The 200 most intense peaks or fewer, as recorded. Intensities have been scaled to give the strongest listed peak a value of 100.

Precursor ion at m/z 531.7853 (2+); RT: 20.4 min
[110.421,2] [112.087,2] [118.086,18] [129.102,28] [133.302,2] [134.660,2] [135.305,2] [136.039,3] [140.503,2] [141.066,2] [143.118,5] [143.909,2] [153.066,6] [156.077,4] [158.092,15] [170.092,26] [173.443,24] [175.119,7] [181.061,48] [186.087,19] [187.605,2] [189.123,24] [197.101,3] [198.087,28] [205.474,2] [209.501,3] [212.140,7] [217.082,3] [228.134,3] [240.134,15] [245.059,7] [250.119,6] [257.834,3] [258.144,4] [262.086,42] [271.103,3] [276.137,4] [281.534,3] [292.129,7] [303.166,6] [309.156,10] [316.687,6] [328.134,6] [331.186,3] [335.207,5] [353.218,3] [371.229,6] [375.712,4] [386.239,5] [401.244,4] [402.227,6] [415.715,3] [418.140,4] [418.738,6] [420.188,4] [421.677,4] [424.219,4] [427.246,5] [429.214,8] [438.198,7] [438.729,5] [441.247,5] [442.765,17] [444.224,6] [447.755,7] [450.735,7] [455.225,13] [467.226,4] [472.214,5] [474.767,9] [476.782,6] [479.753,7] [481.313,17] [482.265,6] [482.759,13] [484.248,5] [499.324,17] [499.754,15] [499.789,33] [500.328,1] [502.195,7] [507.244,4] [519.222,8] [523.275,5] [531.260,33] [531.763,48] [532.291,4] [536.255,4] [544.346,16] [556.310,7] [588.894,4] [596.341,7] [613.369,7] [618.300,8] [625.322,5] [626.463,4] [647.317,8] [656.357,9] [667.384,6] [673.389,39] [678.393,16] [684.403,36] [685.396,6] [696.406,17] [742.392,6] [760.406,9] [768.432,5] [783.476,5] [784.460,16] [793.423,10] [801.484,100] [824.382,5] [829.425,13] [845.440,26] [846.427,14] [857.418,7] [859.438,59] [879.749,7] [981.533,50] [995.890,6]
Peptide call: NM(+15.99)KEKINAV
Match probability: 99%
Could also be: -
Modifications: oxidation on M2 | Theoretical neutral mass: 1061.5539 Da | Precursor mass error: +2.0 ppm | Neutral mass: 1061.556 Da | Order taken from the database: none
Peak annotations:
- y1, 118.086
- y2, 189.123
- y3, 303.166
- y5, 544.346
- y6, 673.389
- y7, 801.484
- y7++, 401.244
- y8++, 474.767
- b2, 262.086
- b4, 519.222
- b5, 647.317
- b6, 760.406
- y6-NH3, 656.357
- y7-H2O, 783.476
- y7-NH3, 784.460
- y8-CH4SO++, 442.765
- b2-CH4SO, 198.087
- b2-NH3, 245.059
- b4-CH4SO, 455.225
- b4-NH3, 502.195
- b6-CH4SO, 696.406
- b6-H2O, 742.392
- b7-NH3, 857.418
- b7-NH3++, 429.214
- parent-NH3++, 523.275
- EKI-H2O internal, 353.218
- EKI internal, 371.229
- KEK internal, 386.239
- KEKI internal, 499.324
- KEKI internal 13C, 500.328

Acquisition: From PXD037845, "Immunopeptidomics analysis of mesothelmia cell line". Taxon: Homo sapiens. Cryomilled cells lysed in IGEPAL buffer; HLA-I complexes captured with W6/32 antibody, eluted with 10% acetic acid, RP-HPLC fractionated into 48 fractions concatenated to 10; nanoLC C18 Orbitrap Fusion DDA, HCD, no enzyme. No protease was used to prepare these peptides. Acquisition was done on Orbitrap Fusion.